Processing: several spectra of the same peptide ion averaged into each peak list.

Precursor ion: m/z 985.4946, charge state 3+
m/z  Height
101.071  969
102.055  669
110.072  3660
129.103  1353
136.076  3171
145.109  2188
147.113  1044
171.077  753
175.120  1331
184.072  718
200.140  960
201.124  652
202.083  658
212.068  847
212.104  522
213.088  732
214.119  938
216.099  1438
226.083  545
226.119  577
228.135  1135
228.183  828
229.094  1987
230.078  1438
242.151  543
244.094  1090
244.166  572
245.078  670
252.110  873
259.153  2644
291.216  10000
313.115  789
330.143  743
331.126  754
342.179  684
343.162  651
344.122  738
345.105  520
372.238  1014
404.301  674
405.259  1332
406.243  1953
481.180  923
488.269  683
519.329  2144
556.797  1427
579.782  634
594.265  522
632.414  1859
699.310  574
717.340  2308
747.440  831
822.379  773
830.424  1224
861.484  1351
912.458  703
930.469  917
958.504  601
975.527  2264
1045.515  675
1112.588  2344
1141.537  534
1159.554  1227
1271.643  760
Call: (+144.10)-NLDNDITNNIQSDQIHNNDILDK(+144.10) (prob. 0.99)
Mods: an iTRAQ 4-plex tag on the N-terminus and an iTRAQ 4-plex tag on K23 | Explained intensity: 69% | Bond coverage: 12 of 22
Interpreted peaks: y1 291.216, y2 406.243, y3 519.329, y4 632.414, y5 747.440, y6 861.484, y7 975.527, y7^2 488.269, y8 1112.588, y8^2 556.797, b1 259.153, b2 372.238, b7 930.469, b10 1271.643, y7-NH3 958.504, b5-NH3 699.310, b7-H2O 912.458, b9-NH3 1141.537, internal-NI-CO 200.140, internal-DN-CO 202.083, internal-TN 216.099, internal-NI 228.135, internal-NN 229.094, internal-DN 230.078, internal-IQ 242.151, internal-DQ 244.094, internal-HN 252.110, internal-QSD-H2O 313.115, internal-TNN 330.143, internal-QSD 331.126, internal-NNI 342.179, internal-LDN 343.162, internal-NND 344.122, internal-DND 345.105, internal-HNND 481.180, imm Q 101.071, imm H 110.072, whole tag 145.109

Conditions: The sample originates from Plasmodium falciparum. Peptides were fragmented with HCD.